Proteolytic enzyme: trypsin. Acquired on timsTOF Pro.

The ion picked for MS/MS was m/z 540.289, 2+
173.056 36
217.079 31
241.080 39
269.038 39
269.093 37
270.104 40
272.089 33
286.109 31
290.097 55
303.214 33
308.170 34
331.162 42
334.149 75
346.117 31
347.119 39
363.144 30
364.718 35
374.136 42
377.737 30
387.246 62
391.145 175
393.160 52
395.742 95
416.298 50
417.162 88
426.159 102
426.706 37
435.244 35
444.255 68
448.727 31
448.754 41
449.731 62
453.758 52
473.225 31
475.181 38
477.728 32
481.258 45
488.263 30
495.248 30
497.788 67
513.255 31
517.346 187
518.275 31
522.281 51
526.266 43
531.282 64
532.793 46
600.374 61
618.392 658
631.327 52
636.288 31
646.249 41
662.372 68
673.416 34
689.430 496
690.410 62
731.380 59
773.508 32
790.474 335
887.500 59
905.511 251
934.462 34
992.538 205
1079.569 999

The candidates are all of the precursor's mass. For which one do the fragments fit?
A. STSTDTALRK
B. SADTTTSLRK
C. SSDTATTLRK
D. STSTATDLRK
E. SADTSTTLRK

C, that is, SSDTATTLRK. Counting the matched b and y ions gives 3 for A, 3 for B, 11 for C, 3 for D and 5 for E.

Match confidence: 0.99
Explained peaks:
- 303.21: y2
- 416.30: y3
- 517.35: y4
- 618.39: y5
- 689.43: y6
- 790.47: y7
- 395.74: y7^2
- 905.51: y8
- 992.54: y9
- 290.10: b3
- 391.15: b4
- 600.37: y5-H2O
- 887.50: y8-H2O
- 444.26: y8-H2O^2
- 488.26: y9-NH3^2
- 272.09: b3-H2O
- 531.28: precursor-H2O^2
- 1079.57: precursor